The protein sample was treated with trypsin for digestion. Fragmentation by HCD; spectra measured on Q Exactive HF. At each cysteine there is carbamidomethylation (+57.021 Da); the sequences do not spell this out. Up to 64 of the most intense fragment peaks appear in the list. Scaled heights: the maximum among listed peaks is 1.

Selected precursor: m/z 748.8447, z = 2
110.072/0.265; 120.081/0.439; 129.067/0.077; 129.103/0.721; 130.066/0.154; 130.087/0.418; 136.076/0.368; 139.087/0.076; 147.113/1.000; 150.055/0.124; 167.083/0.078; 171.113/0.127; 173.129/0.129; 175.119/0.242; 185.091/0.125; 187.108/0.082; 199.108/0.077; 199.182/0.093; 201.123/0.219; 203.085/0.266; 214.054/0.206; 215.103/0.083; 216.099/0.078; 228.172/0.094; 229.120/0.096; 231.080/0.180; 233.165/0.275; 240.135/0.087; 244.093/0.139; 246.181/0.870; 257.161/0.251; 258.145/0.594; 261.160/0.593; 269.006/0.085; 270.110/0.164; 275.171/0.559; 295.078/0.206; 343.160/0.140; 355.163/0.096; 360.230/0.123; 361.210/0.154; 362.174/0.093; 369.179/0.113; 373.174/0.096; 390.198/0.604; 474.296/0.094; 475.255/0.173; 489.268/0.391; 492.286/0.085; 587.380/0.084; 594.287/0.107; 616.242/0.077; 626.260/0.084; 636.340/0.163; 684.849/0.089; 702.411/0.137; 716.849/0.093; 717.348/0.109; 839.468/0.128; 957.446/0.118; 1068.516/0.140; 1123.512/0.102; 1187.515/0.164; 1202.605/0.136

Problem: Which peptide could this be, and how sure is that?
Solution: M(+15.99)M(+15.99)SEFHDLLDVK (0.99)

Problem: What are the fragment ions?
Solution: 110.072 = imm. H | 120.081 = imm. F | 129.103 = y1-H2O | 130.087 = y1-NH3 | 147.113 = y1 | 228.172 = y2-H2O | 231.080 = b2-CH4SO | 246.181 = y2 | 295.078 = b2 | 361.210 = y3 | 474.296 = y4 | 587.380 = y5 | 626.260 = b10++ | 702.411 = y6 | 716.849 = precursor-CH4SO++ | 717.348 = precursor-CH4SO++ iso1 | 839.468 = y7 | 1187.515 = b10-CH4SO | 1202.605 = y10

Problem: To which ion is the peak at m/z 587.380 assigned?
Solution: m/z 587.380 is identified as y5, representing the last 5 residues (LLDVK), charge 1+.

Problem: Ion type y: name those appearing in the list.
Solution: y1, y2, y3, y4, y5, y6, y7 and y10.

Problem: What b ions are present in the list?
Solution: b2 and b10.

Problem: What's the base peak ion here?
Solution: For m/z 147.113, the assignment is y1: the last residue (K), charge 1+.